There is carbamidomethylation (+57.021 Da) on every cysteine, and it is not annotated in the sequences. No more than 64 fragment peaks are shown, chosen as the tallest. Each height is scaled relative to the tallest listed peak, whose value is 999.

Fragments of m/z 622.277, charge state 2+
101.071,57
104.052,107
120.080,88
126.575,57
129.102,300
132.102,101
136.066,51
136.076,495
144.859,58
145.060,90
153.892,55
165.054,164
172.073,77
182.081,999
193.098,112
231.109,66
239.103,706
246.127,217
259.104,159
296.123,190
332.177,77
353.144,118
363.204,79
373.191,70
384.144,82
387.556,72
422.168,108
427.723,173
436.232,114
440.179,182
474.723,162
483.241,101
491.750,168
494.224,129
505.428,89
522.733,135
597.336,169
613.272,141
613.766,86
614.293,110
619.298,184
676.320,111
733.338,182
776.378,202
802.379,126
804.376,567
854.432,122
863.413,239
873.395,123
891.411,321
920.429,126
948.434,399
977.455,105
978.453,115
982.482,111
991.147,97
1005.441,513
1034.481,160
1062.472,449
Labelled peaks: 182.081: y_1 | 239.103: y_2 | 296.123: y_3 | 353.144: y_4 | 440.179: y_5 | 172.073: b_3 | 259.104: b_4 | 619.298: b_7 | 676.320: b_8 | 733.338: b_9 | 804.376: b_10 | 891.411: b_11 | 948.434: b_12 | 474.723: b_12(2+) | 1005.441: b_13 | 1062.472: b_14 | 422.168: y_5-H2O | 873.395: b_11-H2O | 494.224: b_13-H2O(2+) | 522.733: b_14-H2O(2+) | 231.109: a_4 | 776.378: a_10 | 863.413: a_11 | 920.429: a_12 | 977.455: a_13 | 1034.481: a_14 | 613.272: parent-H2O(2+) | 613.766: parent-NH3(2+) | 145.060: internal GS | 120.080: imm(F) | 136.076: imm(Y) | 978.453: a_13 iso1
Leading candidate: GGGSRGFGGASGGGY, probability 0.99
Formula: C51H74N18O19
Intensity explained: 72%
Bonds covered: 10 of 14
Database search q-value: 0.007
Protein match: Keratin, type I cytoskeletal 9 (KRT9, P35527)
Location: 91-105
Order taken from the database: R5-F7

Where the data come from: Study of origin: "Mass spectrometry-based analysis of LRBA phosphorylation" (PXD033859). The biological source of the sample is Mus musculus. Anti-Myc bead pull-down, SDS-PAGE gel band excision, reduction/alkylation, digestion with trypsin, chymotrypsin or elastase, C18 nanoLC, Orbitrap Fusion Lumos data-dependent MS/MS. The sample: strain: HEK293T; extract: chymotrypsin digest. Protease used: chymotrypsin. Acquisition instrument: Orbitrap Fusion Lumos.